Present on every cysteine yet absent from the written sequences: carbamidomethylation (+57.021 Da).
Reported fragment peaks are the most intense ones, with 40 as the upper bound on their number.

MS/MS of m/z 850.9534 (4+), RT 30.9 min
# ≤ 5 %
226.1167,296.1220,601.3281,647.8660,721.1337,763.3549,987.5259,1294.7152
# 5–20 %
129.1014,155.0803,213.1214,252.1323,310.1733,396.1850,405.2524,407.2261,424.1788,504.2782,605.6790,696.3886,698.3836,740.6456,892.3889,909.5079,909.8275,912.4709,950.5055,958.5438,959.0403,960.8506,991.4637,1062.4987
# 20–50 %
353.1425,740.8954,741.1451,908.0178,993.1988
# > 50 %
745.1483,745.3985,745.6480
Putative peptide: (-17.03)-QSPGAPPGPGLEDEVATPAAPRPGFPAVPREKPK
How sure: 60%
Other contenders: anything else, 40%
Observed mass: 3399.784 Da
Assigned peaks: 993.1988 is y29+++, 353.1425 is b4, 908.0178 is y17++, 605.6790 is y17+++, 960.8506 is y28+++, 959.0403 is y18++ 13C, 424.1788 is b5, 129.1014 is y1-H2O, 396.1850 is a5, 958.5438 is y18++, 252.1323 is internal PPG, 226.1167 is internal PGA, 296.1220 is b3

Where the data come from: Sampled organism(s): Homo sapiens. Precursors were fragmented using HCD.